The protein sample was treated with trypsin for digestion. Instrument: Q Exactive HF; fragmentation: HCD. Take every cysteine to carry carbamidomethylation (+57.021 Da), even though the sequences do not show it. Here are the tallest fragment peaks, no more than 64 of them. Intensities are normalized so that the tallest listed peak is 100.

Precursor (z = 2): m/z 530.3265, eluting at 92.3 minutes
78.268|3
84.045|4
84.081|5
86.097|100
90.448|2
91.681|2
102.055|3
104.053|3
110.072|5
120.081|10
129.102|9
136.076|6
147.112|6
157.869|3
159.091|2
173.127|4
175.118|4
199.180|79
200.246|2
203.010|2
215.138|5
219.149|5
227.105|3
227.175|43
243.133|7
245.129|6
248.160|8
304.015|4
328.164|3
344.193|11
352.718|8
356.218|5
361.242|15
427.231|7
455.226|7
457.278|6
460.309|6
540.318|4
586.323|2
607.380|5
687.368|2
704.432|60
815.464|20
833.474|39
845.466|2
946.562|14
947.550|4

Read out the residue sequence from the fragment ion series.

Precursor m/z = 530.3265, charge = 2+, neutral mass = 1058.638 Da.

y series, read from the C-terminus, beginning at water plus a proton (19.018):
y1 147.112: +128.094 = K
y2 248.160: +101.048 = T
y3 361.242: +113.082 = L/I
y4 460.309: +99.067 = V
y5 607.380: +147.071 = F
y6 704.432: +97.052 = P
y7 833.474: +129.042 = E
y8 946.562: +113.088 = L/I
Taking the last y ion from MH+ leaves 113.08 = L/I

Reading the b ions from the N-terminus, with a proton (1.007) as the start:
b2 227.175: +226.168 = perhaps L/I + L/I
b3 356.218: +129.043 = E

Record: peptide ILEPFVLTK, matched; mass 1058.638 Da, calculated. The ladders do not distinguish L from I.

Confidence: 99%
Peak identities: 147.112 [y1]; 248.160 [y2]; 361.242 [y3]; 460.309 [y4]; 607.380 [y5]; 704.432 [y6]; 352.718 [y6^2+]; 833.474 [y7]; 946.562 [y8]; 227.175 [b2]; 356.218 [b3]; 129.102 [y1-18]; 815.464 [y7-18]; 199.180 [a2]; 215.138 [internal-LT]; 243.133 [internal-LE]; 245.129 [internal-PF]; 344.193 [internal-PFV]; 457.278 [internal-PFVL]; 84.045 [immonium E-18]; 84.081 [immonium K-17]; 86.097 [immonium L/I]; 102.055 [immonium E]; 120.081 [immonium F]